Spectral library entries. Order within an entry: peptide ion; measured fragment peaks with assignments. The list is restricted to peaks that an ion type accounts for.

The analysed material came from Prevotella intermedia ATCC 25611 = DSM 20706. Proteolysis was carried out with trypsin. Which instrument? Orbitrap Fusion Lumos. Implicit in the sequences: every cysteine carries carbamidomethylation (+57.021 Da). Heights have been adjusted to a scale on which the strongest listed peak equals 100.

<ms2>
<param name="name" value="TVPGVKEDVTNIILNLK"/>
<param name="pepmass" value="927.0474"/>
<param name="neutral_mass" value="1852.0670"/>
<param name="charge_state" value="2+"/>
<data>
<p mass_to_charge="129.102" height="34" ion="y1-18"/>
<p mass_to_charge="130.086" height="7" ion="y1-17"/>
<p mass_to_charge="147.113" height="17" ion="y1"/>
<p mass_to_charge="155.081" height="38" ion="internal-PG"/>
<p mass_to_charge="173.128" height="48" ion="a2"/>
<p mass_to_charge="200.139" height="7" ion="internal-NI-28"/>
<p mass_to_charge="201.123" height="16" ion="b2"/>
<p mass_to_charge="228.134" height="17" ion="internal-NI"/>
<p mass_to_charge="228.171" height="5" ion="internal-VK"/>
<p mass_to_charge="254.150" height="35" ion="internal-VPG"/>
<p mass_to_charge="260.197" height="22" ion="y2"/>
<p mass_to_charge="341.218" height="12" ion="internal-NII"/>
<p mass_to_charge="357.213" height="15" ion="y3-17"/>
<p mass_to_charge="374.240" height="34" ion="y3"/>
<p mass_to_charge="382.245" height="16" ion="internal-PGVK"/>
<p mass_to_charge="470.297" height="7" ion="y4-17"/>
<p mass_to_charge="487.324" height="34" ion="y4"/>
<p mass_to_charge="511.287" height="7" ion="internal-PGVKE"/>
<p mass_to_charge="600.407" height="17" ion="y5"/>
<p mass_to_charge="626.314" height="16" ion="internal-PGVKED"/>
<p mass_to_charge="700.411" height="16" ion="y12^2"/>
<p mass_to_charge="817.975" height="4" ion="y15-18^2"/>
<p mass_to_charge="818.472" height="9" ion="y15-17^2"/>
<p mass_to_charge="826.429" height="9" ion="b8"/>
<p mass_to_charge="826.981" height="100" ion="y15^2"/>
<p mass_to_charge="1027.645" height="9" ion="y9"/>
<p mass_to_charge="1140.593" height="8" ion="b11"/>
<p mass_to_charge="1142.674" height="19" ion="y10"/>
<p mass_to_charge="1254.691" height="8" ion="y11-17"/>
<p mass_to_charge="1271.715" height="27" ion="y11"/>
<p mass_to_charge="1399.810" height="17" ion="y12"/>
<p mass_to_charge="1555.897" height="5" ion="y14"/>
<p mass_to_charge="1652.948" height="11" ion="y15"/>
</data>
</ms2>
Conf.: 90%

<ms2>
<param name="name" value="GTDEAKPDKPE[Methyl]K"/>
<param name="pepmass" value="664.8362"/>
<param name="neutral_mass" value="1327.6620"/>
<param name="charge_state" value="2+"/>
<data>
<p mass_to_charge="129.102" height="44" ion="y1-18"/>
<p mass_to_charge="147.113" height="11" ion="y1"/>
<p mass_to_charge="200.139" height="19" ion="internal-AK"/>
<p mass_to_charge="241.119" height="8" ion="internal-PE[Methyl]"/>
<p mass_to_charge="245.076" height="16" ion="internal-DE"/>
<p mass_to_charge="256.093" height="19" ion="b3-18"/>
<p mass_to_charge="274.103" height="16" ion="b3"/>
<p mass_to_charge="290.171" height="8" ion="y2"/>
<p mass_to_charge="316.113" height="18" ion="internal-DEA"/>
<p mass_to_charge="341.182" height="18" ion="internal-KPD"/>
<p mass_to_charge="385.135" height="12" ion="b4-18"/>
<p mass_to_charge="387.224" height="59" ion="y3"/>
<p mass_to_charge="403.146" height="20" ion="b4"/>
<p mass_to_charge="456.173" height="20" ion="b5-18"/>
<p mass_to_charge="474.183" height="22" ion="b5"/>
<p mass_to_charge="515.320" height="44" ion="y4"/>
<p mass_to_charge="585.804" height="33" ion="y10^2"/>
<p mass_to_charge="655.833" height="32" ion="p-18^2"/>
<p mass_to_charge="709.389" height="12" ion="y6-18"/>
<p mass_to_charge="727.398" height="100" ion="y6"/>
<p mass_to_charge="814.358" height="12" ion="b8"/>
<p mass_to_charge="855.494" height="20" ion="y7"/>
<p mass_to_charge="926.532" height="24" ion="y8"/>
</data>
</ms2>
Conf.: 90%